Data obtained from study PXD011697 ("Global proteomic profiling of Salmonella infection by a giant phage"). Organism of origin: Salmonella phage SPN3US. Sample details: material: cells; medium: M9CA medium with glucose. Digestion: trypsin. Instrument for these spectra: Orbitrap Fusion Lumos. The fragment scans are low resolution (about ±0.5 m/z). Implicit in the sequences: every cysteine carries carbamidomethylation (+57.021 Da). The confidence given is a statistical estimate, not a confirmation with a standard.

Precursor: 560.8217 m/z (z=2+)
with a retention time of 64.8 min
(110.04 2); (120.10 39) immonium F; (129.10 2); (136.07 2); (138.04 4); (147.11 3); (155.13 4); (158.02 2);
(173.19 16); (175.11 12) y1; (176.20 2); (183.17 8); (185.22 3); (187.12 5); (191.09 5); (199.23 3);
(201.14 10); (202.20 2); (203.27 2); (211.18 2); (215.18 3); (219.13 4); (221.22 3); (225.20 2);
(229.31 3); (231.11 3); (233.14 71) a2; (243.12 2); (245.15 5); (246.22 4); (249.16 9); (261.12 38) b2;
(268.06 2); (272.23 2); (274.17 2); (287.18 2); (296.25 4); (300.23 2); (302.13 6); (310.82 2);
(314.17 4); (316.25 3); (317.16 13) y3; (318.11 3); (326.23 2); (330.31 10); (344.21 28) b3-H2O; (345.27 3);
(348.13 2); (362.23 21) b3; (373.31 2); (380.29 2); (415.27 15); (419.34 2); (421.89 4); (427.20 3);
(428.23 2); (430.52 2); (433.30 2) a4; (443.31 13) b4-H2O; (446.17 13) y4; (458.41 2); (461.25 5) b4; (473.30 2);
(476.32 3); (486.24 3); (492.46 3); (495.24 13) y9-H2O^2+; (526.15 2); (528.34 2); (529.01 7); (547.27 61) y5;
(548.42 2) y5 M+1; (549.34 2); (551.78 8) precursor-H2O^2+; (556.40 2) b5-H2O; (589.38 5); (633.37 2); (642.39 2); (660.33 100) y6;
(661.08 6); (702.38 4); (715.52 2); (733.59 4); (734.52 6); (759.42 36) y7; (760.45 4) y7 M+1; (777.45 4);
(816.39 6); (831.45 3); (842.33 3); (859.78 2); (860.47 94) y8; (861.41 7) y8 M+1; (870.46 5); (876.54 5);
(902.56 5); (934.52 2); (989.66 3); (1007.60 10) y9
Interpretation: LFTVITEAAR
Estimated probability: 0.99
Other possibilities: none
Modifications: none
Monoisotopic mass: 1119.6288 Da
Error: +0.0 ppm
Explained intensity: 68%
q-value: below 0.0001
Species: Salmonella phage